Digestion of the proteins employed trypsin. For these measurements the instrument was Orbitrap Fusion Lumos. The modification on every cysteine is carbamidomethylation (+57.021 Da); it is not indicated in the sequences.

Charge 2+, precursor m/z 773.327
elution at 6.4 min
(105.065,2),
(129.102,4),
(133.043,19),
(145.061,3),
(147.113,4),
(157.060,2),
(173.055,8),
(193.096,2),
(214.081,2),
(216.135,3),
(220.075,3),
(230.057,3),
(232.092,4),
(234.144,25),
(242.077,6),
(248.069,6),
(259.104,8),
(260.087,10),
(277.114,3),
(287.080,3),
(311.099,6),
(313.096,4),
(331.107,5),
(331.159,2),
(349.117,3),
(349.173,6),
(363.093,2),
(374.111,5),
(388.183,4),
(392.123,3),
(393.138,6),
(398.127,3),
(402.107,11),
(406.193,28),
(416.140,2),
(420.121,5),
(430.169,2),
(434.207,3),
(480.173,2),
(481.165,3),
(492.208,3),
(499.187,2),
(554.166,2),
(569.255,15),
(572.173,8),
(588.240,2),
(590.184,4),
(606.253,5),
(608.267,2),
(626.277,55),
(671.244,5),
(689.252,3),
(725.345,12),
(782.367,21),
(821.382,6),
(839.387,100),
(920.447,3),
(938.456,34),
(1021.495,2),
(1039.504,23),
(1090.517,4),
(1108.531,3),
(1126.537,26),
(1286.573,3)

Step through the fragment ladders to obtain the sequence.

Neutral precursor mass: 1544.639 Da, from m/z 773.327 at charge 2+.

In the y series, reading runs from the C-terminus and begins at water plus a proton (19.018):
y1 147.113: +128.095 = K
y2 234.144: +87.031 = S
y3 349.173: +115.029 = D
y4 406.193: +57.020 = G
y5 569.255: +163.062 = Y
y6 626.277: +57.022 = G
y7 725.345: +99.068 = V
y8 782.367: +57.022 = G
y9 839.387: +57.020 = G
y10 938.456: +99.069 = V
y11 1039.504: +101.048 = T
y12 1126.537: +87.033 = S
y13 1286.573: +160.036 = C(+57.02)
Last y -> MH+ (whole peptide): 259.07 = an unassigned stretch

Series: b; read from: N-terminus; start: a proton (1.007):
b2 173.055: +172.048 = a gap that may be D + G (this step gives no order)
b3 260.087: +87.032 = S
b4 420.121: +160.034 = C(+57.02)

Partial sequence: {172.048}SCSTVGGVGYGDSK.

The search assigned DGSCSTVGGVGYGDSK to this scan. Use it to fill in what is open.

Gap 172.048 -> DG (172.048)
Peptide mass: 1544.641 Da (calculated).

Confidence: 99%
Fragment assignments:
m/z 129.102: y1-H2O
m/z 133.043: C(cam) immonium
m/z 145.061: a2
m/z 147.113: y1
m/z 173.055: b2
m/z 216.135: y2-H2O
m/z 220.075: int. SC-CO
m/z 230.057: int. SC-H2O
m/z 232.092: a3
m/z 234.144: y2
m/z 242.077: b3-H2O
m/z 248.069: int. SC
m/z 260.087: b3
m/z 331.107: int. CST-H2O
m/z 331.159: y3-H2O
m/z 349.117: int. CST
m/z 349.173: y3
m/z 388.183: y4-H2O
m/z 392.123: a4
m/z 393.138: int. GYGD
m/z 402.107: b4-H2O
m/z 406.193: y4
m/z 420.121: b4
m/z 569.255: y5
m/z 590.184: b6-H2O
m/z 608.267: y6-H2O
m/z 626.277: y6
m/z 689.252: b7-H2O
m/z 725.345: y7
m/z 782.367: y8
m/z 821.382: y9-H2O
m/z 839.387: y9
m/z 920.447: y10-H2O
m/z 938.456: y10
m/z 1021.495: y11-H2O
m/z 1039.504: y11
m/z 1108.531: y12-H2O
m/z 1126.537: y12
m/z 1286.573: y13